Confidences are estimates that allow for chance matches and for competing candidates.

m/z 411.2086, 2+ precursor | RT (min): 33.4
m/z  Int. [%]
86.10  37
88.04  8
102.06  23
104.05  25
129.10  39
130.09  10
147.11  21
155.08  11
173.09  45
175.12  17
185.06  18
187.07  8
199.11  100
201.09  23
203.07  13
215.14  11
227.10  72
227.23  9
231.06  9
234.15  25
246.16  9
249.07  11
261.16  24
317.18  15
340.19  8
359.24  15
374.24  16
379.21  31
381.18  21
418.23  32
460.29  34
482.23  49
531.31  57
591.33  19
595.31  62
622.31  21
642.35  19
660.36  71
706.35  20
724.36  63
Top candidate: PEITM(ox)SK (99%)
Modifications: oxidation on M5
Matched intensity: 71%
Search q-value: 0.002
Cleavage: one end was not made by the enzyme
Order taken from the database: none
Fragment assignments:
m/z 147.11: y1
m/z 234.15: y2
m/z 381.18: y3
m/z 482.23: y4
m/z 595.31: y5
m/z 724.36: y6
m/z 227.10: b2
m/z 340.19: b3
m/z 129.10: y1-H2O
m/z 130.09: y1-NH3
m/z 317.18: y3-CH4SO
m/z 418.23: y4-CH4SO
m/z 531.31: y5-CH4SO
m/z 660.36: y6-CH4SO
m/z 706.35: y6-H2O
m/z 199.11: a2
m/z 379.21: precursor-CH4SO(2+)
m/z 215.14: int. IT
m/z 86.10: L/I immonium
m/z 102.06: E immonium
m/z 104.05: M immonium

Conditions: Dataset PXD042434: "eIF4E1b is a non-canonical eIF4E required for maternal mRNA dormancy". Sample source (organism): Danio rerio. Protease: trypsin. The technique used to fragment the peptides was HCD.